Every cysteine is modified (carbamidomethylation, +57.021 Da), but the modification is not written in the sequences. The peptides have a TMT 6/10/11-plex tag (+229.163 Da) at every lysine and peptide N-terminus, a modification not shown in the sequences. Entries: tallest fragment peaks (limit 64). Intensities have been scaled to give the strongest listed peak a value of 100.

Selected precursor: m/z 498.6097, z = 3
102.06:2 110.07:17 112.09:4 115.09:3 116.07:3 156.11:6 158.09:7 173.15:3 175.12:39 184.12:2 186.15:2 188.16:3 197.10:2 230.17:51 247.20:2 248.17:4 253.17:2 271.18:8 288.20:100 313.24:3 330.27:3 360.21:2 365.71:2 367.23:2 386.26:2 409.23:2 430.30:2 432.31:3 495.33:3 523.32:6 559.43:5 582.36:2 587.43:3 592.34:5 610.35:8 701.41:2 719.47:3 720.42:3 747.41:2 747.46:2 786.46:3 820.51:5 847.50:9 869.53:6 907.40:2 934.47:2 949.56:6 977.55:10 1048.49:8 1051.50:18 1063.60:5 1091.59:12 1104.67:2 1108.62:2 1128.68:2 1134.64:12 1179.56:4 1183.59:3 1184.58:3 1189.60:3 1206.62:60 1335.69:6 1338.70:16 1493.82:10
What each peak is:
ion	m/z
immonium E	102.06
immonium R-17	112.09
y1-17	158.09
y1	175.12
intact tag	230.17
y2-17	271.18
y2	288.20
a1	559.43
b1	587.43
a2	719.47
precursor(2+)	747.41
b2	747.46
a3	820.51
y7	907.40
a4	949.56
b4	977.55
a5	1063.60
b5	1091.59
b6-17	1189.60
b6	1206.62
precursor	1493.82
Rank 1: KCTENDIR (firm)
PTMs: only the fixed ones; Chemical formula: C56[13C]8H110N16[15N]2O20S; Precursor mass error: -0.1 ppm; Backbone bonds with an ion: 6 of 7; Measured neutral mass: 1492.807 Da; Order not shown by the fragments: T3-E4

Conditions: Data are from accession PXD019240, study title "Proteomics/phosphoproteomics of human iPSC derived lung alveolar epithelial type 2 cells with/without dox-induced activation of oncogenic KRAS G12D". The specimen is from Homo sapiens. Tryptic digestion, TMT 10-plex labelling of eight samples, pooling, basic reversed-phase HPLC into 12 fractions; each fraction analysed directly for proteome and after phosphopeptide enrichment; HCD on Q Exactive HF-X; MaxQuant/Andromeda peak lists. Peptides were generated by digestion with trypsin. For these measurements the instrument was Q Exactive HF-X. Fragments with a clear isotope pattern were recalculated as singly charged ions.